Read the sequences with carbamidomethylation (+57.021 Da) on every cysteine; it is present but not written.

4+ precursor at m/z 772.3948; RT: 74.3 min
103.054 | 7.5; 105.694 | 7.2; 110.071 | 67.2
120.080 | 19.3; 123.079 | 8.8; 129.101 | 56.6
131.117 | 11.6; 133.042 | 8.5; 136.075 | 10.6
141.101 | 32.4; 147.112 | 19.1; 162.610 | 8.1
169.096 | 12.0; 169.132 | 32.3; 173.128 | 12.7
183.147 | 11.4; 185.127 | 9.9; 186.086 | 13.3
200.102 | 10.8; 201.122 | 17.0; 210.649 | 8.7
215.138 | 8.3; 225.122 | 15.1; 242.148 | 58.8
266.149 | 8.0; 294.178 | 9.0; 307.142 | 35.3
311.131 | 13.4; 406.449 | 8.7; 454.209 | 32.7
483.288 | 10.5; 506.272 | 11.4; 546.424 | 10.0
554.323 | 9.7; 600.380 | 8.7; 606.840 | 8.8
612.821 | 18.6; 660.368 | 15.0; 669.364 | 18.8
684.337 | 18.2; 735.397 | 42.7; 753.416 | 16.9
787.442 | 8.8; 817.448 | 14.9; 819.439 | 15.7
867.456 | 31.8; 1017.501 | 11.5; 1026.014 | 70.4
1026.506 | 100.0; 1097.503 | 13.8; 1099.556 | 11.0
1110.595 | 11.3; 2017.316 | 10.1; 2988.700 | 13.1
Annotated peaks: y1 147.11 | y2 307.14 | y3 454.21 | y9 1097.50 | y19²⁺ 1026.01 | y19³⁺ 684.34 | b2 242.15 | b4 483.29 | b5 554.32 | b8 753.42 | b9 867.46 | y1-H2O 129.10 | y19-NH3²⁺ 1017.50 | b2-NH3 225.12 | b8-H2O 735.40 | internal AGA 200.10 | internal PAP 266.15 | internal PPV 294.18 | immonium H 110.07 | immonium F 120.08 | immonium C(cam) 133.04 | y19²⁺ iso1 1026.51
Peptide: LQIQAGAANPAPPVGPALGQHGVNIMEFCK picked at isotope +1 [0.90]
Modified residues: only the fixed ones
Matched intensity: 62%
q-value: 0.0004
Species: Streptomyces coelicolor
Residues whose order the peaks leave open: L1-Q2, I3-Q4, G6-A8, P10-A11, P12-H21, G22-E27

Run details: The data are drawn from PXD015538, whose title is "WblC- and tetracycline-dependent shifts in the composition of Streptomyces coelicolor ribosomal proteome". The origin of the sample is Streptomyces coelicolor A3(2). Sample conditions: strain: A3(2); material: 70S ribosome fraction; genotype: wblC deletion mutant; treatment: tetracycline; dose: 0.25 µg/ml; time: 2 h. Proteins were subjected to digestion with trypsin. For these measurements the instrument was Q Exactive and fragmentation was done by HCD.